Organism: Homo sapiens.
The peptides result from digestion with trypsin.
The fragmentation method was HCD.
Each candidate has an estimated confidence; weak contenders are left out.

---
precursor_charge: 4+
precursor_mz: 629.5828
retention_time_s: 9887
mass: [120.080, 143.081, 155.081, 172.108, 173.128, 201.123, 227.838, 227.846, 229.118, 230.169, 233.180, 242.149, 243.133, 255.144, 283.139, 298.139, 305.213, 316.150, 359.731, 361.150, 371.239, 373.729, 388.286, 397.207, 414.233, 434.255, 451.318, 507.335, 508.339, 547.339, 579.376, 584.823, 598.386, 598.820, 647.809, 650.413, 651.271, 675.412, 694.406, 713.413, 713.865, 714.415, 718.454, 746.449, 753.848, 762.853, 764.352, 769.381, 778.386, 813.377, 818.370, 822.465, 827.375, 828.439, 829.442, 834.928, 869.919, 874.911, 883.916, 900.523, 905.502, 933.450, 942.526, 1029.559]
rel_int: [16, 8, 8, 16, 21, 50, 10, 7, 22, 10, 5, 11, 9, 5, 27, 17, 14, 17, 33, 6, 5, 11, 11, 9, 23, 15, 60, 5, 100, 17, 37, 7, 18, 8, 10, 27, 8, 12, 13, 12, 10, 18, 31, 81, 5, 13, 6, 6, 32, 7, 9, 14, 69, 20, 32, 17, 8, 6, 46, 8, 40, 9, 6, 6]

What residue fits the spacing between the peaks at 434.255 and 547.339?
The residue mass of leucine or isoleucine (L/I) is 113.084, which matches the gap of 113.084.

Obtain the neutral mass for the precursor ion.
It is 2514.302 Da, since (m/z − 1.00728) × 4 gives that value.

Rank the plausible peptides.
(tmtpro)-ELFQT(ph)PGHTEELVAAGK(tmtpro) (confident)

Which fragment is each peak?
{"451.318": "y1", "508.339": "y2", "579.376": "y3", "650.413": "y4", "434.255": "b1", "547.339": "b2", "694.406": "b3", "822.465": "b4", "647.809": "b8^2", "762.853": "b10^2", "827.375": "b11^2", "883.916": "b12^2", "933.450": "b13^2", "905.502": "b5-98", "598.820": "b8-98^2", "713.865": "b10-98^2", "753.848": "b10-18^2", "778.386": "b11-98^2", "818.370": "b11-18^2", "834.928": "b12-98^2", "874.911": "b12-18^2", "143.081": "internal-AA", "155.081": "internal-PG", "242.149": "internal-VAA", "243.133": "internal-EL", "651.271": "internal-PGHTEE", "120.080": "F immonium", "305.213": "whole tag"}

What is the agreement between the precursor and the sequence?
Theory gives m/z 629.5827; the error is then +0.2 ppm.

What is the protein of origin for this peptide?
Proliferation marker protein Ki-67 (MKI67, P46013), residues 1229 to 1245.